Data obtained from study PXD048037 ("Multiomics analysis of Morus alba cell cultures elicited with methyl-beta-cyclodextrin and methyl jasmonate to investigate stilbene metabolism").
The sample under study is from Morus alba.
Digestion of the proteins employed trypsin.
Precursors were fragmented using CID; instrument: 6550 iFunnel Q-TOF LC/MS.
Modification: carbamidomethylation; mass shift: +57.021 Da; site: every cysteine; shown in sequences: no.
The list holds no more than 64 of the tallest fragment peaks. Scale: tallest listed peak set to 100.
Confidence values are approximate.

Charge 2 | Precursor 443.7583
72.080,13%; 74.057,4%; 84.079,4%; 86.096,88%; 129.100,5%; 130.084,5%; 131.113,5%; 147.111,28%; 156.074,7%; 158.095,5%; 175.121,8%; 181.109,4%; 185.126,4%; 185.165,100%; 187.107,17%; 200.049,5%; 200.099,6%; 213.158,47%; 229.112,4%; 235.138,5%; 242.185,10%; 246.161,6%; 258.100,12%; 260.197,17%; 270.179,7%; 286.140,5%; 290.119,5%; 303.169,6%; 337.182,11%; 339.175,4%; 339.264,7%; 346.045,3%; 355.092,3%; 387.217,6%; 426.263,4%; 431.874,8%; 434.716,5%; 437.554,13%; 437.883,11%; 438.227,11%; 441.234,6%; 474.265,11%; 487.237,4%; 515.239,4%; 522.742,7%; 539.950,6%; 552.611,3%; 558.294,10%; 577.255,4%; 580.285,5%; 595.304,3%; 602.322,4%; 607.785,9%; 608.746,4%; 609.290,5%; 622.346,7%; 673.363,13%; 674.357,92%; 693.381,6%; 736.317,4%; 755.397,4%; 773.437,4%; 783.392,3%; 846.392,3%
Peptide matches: {"LVGGSQAVR": "leaning"}
Measured neutral mass: 885.502 Da
Ions assigned: y1 (175.121); y7 (674.357); y8 (773.437); y8^2+ (387.217); b2 (213.158); b3 (270.179); y1-17 (158.095); a2 (185.165); a3 (242.185); Imm-V (72.080); Imm-L/I (86.096)